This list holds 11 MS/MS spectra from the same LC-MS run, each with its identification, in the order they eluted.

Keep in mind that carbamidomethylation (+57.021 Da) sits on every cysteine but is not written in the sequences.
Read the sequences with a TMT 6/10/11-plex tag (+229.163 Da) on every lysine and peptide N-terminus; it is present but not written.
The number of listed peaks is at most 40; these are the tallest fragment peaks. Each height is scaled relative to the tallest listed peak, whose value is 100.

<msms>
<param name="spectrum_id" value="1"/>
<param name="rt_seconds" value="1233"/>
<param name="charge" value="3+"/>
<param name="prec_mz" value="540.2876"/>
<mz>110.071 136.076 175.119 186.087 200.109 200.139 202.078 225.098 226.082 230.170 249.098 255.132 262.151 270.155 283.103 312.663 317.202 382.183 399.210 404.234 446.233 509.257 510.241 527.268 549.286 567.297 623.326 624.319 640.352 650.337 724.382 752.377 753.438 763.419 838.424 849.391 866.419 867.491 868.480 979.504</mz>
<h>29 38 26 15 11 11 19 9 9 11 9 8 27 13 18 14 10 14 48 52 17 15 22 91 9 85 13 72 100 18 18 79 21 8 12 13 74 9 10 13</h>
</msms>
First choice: SSYGQNLLQHSR [confident]
Theoretical neutral mass: 1617.8426 Da
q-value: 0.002
Ions assigned: 640.352 y5, 527.268 y4, 567.297 b3, 752.377 b5, 866.419 b6, 624.319 b4, 404.234 b2, 399.210 y3, 136.076 immonium Y, 110.071 immonium H, 262.151 y2, 175.119 y1, 510.241 y4-NH3, 753.438 y6, 724.382 a5, 186.087 internal-GQ, 509.257 y4-H2O, 382.183 y3-NH3, 979.504 b7, 849.391 b6-NH3, 623.326 y5-NH3, 838.424 a6, 230.170 whole tag, 200.109 y3^2+, 317.202 b1, 225.098 internal-HS, 549.286 b3-H2O, 255.132 y4-H2O^2+

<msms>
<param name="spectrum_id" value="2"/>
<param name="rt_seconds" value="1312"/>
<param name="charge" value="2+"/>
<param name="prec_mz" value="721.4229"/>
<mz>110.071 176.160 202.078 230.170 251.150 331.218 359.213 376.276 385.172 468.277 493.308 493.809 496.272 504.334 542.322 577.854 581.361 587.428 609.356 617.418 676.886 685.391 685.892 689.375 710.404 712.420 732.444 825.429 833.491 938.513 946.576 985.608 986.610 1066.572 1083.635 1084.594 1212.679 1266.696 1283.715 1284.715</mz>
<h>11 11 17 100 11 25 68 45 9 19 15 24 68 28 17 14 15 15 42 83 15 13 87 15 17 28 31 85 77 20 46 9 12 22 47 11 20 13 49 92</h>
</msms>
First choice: EHLTDLQK [confident]
Theoretical neutral mass: 1440.8342 Da
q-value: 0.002
Ions assigned: 230.170 whole tag, 825.429 b5, 617.418 y3, 833.491 y5, 496.272 b2, 359.213 b1, 1083.635 y7, 946.576 y6, 376.276 y1, 609.356 b3, 732.444 y4, 504.334 y2, 712.420 prec-H2O^2+, 331.218 a1, 1066.572 b7, 938.513 b6, 468.277 a2, 542.322 y7^2+, 710.404 b4, 581.361 a3, 110.071 immonium H, 251.150 internal-HL

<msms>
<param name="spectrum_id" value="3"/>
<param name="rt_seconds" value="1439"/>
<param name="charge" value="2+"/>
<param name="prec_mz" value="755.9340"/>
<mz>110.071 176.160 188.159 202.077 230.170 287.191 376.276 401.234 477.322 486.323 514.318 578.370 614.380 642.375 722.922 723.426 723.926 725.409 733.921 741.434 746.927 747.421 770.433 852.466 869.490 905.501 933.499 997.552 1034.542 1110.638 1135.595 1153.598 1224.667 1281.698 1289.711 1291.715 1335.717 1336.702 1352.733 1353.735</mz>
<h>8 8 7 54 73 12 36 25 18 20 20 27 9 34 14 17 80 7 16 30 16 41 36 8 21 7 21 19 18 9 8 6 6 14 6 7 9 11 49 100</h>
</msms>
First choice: GNLQQYTTK [confident]
Theoretical neutral mass: 1509.8557 Da
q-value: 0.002
Ions assigned: 230.170 whole tag, 747.421 prec-NH3^2+, 770.433 b5, 376.276 y1, 642.375 b4, 741.434 y4, 578.370 y3, 401.234 b2, 869.490 y5, 933.499 b6, 486.323 a3, 514.318 b3, 997.552 y6, 477.322 y2, 1034.542 b7, 723.426 y4-H2O, 746.927 prec-H2O^2+, 287.191 b1, 1110.638 y7, 614.380 a4, 852.466 y5-NH3, 1135.595 b8, 905.501 a6, 1224.667 y8

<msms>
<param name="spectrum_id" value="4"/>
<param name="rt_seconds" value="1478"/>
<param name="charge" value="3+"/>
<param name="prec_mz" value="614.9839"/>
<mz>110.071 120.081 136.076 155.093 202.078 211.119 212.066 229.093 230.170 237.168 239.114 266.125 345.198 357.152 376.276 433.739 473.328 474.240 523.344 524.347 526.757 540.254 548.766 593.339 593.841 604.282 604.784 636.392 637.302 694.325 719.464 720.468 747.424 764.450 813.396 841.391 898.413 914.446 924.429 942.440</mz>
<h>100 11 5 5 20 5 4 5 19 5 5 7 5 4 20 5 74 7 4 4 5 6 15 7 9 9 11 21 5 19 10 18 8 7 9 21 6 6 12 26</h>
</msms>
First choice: DEYGFTHQYPK [confident]
Theoretical neutral mass: 1841.9354 Da
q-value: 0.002
Ions assigned: 110.071 immonium H, 473.328 y2, 942.440 b6, 841.391 b5, 636.392 y3, 376.276 y1, 230.170 whole tag, 694.325 b4, 924.429 b6-H2O, 604.784 b8^2+ isotope, 120.081 immonium F, 604.282 b8^2+, 813.396 a5, 747.424 y4-NH3, 764.450 y4, 266.125 internal-HQ, 474.240 b2, 914.446 a6, 540.254 b7^2+, 637.302 b3, 136.076 immonium Y, 239.114 internal-TH, 345.198 b1, 211.119 internal-TH-CO, 237.168 y2^2+

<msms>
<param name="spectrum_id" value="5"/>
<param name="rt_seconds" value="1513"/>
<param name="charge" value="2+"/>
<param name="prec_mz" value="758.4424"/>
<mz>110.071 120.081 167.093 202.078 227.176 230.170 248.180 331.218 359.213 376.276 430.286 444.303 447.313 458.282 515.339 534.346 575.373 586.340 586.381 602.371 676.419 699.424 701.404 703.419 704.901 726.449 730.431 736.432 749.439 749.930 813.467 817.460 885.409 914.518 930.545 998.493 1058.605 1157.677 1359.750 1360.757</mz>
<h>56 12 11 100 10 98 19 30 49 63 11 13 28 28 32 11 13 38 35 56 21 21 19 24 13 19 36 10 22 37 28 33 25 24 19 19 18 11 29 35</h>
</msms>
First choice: EVQINTPEK [confident]
Theoretical neutral mass: 1514.8710 Da
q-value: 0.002
Ions assigned: 230.170 whole tag, 376.276 y1, 602.371 y3, 359.213 b1, 586.340 b3, 749.930 prec-NH3^2+, 817.460 y5, 331.218 a1, 813.467 b5, 458.282 b2, 914.518 b6, 703.419 y4, 749.439 prec-H2O^2+, 699.424 b4, 930.545 y6, 1058.605 y7, 430.286 a2, 1157.677 y8

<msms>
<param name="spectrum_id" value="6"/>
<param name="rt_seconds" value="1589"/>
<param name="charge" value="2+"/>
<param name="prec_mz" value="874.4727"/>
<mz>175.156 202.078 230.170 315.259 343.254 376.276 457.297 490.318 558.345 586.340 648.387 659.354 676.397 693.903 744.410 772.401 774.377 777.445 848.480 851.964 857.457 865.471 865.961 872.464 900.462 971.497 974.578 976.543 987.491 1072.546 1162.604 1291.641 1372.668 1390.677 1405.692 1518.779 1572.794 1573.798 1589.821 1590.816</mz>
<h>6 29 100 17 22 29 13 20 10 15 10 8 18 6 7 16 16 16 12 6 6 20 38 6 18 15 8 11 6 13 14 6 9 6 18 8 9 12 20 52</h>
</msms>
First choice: INEGEQATWNK [confident]
Theoretical neutral mass: 1746.9306 Da
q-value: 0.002
Ions assigned: 230.170 whole tag, 865.961 prec-NH3^2+, 376.276 y1, 343.254 b1, 865.471 prec-H2O^2+, 490.318 y2, 1405.692 y10, 676.397 y3, 900.462 b6, 315.259 a1, 777.445 y4, 772.401 b5, 971.497 b7, 586.340 b3, 1162.604 y8, 457.297 b2, 1072.546 b8, 848.480 y5, 976.543 y6, 558.345 a3, 1372.668 b10, 744.410 a5, 872.464 a6, 1291.641 y9

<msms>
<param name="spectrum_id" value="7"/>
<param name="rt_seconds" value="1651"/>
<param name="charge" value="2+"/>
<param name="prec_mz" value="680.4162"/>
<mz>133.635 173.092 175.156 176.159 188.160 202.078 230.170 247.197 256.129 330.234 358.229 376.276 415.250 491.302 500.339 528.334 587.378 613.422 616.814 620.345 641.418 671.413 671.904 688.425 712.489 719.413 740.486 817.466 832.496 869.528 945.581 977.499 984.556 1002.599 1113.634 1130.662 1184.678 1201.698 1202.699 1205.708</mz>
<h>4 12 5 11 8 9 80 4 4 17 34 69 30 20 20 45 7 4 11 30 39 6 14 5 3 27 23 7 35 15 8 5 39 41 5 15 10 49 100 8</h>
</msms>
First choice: QGILVEDK [confident]
Theoretical neutral mass: 1358.8175 Da
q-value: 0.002
Ions assigned: 230.170 whole tag, 376.276 y1, 528.334 b3, 1002.599 y7, 984.556 b7, 641.418 b4, 832.496 y5, 358.229 b1, 415.250 b2, 620.345 y3, 719.413 y4, 740.486 b5, 500.339 a3, 491.302 y2, 330.234 a1, 869.528 b6, 671.904 prec-NH3^2+, 945.581 y6, 671.413 prec-H2O^2+, 613.422 a4, 712.489 a5

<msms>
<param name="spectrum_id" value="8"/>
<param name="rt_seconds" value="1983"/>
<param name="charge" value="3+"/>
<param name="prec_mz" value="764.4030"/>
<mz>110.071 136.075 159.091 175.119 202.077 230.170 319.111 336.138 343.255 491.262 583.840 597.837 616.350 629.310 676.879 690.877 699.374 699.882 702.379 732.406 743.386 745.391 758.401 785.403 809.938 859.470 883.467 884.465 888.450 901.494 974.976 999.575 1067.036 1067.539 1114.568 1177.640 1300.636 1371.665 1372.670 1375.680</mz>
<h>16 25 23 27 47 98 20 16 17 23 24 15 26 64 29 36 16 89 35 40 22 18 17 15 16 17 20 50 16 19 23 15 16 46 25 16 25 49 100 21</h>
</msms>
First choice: IASEEEPKFEFYTSR [fairly confident]
Theoretical neutral mass: 2290.1887 Da
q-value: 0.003
Ions assigned: 230.170 whole tag, 702.379 y9^2+, 175.119 y1, 136.075 immonium Y, 974.976 y14^2+, 883.467 b11^2+, 758.401 prec-H2O^3+, 343.255 b1, 888.450 b6, 809.938 b10^2+

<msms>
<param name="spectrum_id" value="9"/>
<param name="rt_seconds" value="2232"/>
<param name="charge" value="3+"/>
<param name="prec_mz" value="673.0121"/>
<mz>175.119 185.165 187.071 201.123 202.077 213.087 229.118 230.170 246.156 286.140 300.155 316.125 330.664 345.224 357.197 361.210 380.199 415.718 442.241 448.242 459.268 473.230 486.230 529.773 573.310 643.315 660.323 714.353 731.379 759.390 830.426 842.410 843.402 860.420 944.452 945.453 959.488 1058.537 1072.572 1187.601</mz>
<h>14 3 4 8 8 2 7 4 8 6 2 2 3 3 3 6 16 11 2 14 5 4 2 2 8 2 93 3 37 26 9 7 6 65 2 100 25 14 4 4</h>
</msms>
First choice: MSPDVADLVEASNNVAR [confident]
Theoretical neutral mass: 2016.0149 Da
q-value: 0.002
Ions assigned: 945.453 b7, 660.323 b4, 860.420 y8, 731.379 y7, 759.390 b5, 959.488 y9, 1058.537 b8, 175.119 y1, 448.242 b2, 830.426 b6, 201.123 internal-DL-CO, 573.310 y5, 246.156 y2, 229.118 internal-DL, 842.410 y8-H2O, 361.210 b1, 286.140 internal-DVA, 843.402 y8-NH3, 459.268 y4, 230.170 whole tag, 1187.601 y11, 1072.572 y10, 187.071 internal-AD, 345.224 y3, 714.353 y7-NH3, 316.125 internal-SNN, 213.087 internal-PD, 442.241 y4-NH3, 643.315 y6-NH3, 300.155 internal-ADL

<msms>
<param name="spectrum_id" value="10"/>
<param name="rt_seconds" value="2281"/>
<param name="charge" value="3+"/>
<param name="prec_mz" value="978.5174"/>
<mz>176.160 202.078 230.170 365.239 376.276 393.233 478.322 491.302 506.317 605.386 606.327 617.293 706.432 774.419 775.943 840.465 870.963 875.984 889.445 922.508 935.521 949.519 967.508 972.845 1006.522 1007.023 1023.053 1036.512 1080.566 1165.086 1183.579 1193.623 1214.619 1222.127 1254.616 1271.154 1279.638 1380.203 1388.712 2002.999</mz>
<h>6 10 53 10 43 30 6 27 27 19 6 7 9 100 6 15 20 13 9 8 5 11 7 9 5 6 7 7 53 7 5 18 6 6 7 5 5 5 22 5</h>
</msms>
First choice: YIVTSEGVDKEAFFDPADDK [confident]
Theoretical neutral mass: 2932.5315 Da
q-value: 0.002
Ions assigned: 774.419 y5, 230.170 whole tag, 1080.566 b15^2+, 376.276 y1, 393.233 b1, 491.302 y2, 506.317 b2, 870.963 y11^2+, 605.386 b3, 1193.623 b9, 840.465 b11^2+, 875.984 b12^2+, 949.519 b13^2+, 365.239 a1, 889.445 y6, 706.432 b4, 972.845 prec-NH3^3+, 922.508 b6, 1036.512 y7, 1165.086 y17^2+, 1023.053 b14^2+, 1254.616 y9, 1007.023 y14^2+ isotope, 478.322 a2, 606.327 y3, 1214.619 y18^2+, 775.943 b10^2+, 1222.127 b18^2+, 1279.638 b19^2+, 1271.154 y19^2+, 1183.579 y8, 1006.522 y14^2+

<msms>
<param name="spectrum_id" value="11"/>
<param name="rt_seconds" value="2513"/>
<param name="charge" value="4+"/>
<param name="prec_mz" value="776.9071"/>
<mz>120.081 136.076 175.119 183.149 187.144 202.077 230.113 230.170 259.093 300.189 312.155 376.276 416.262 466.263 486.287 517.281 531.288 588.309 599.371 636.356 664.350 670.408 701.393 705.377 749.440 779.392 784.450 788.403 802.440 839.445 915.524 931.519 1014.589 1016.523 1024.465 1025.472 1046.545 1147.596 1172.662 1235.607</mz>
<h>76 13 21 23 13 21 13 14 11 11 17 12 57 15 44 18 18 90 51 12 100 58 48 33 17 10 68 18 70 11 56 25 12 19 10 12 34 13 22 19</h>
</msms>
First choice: QQLANFDTQSNVEEVGTVLTIGDGIAR [confident]
Theoretical neutral mass: 3103.5989 Da
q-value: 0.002
Ions assigned: 588.309 y6, 120.081 immonium F, 802.440 y8, 784.450 b5, 670.408 b4, 416.262 y4, 915.524 y9, 599.371 b3, 701.393 y7, 486.287 b2, 1046.545 b7, 931.519 b6, 1172.662 y12, 175.119 y1, 531.288 y5, 230.170 whole tag, 230.113 internal-TQ, 1147.596 b8, 1014.589 y10, 259.093 internal-EE

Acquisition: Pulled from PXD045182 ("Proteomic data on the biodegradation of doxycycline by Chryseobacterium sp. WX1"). Taxonomy: Chryseobacterium sp. P567. Cleavage enzyme: trypsin. Fragmentation: HCD; instrument: Orbitrap Exploris 480.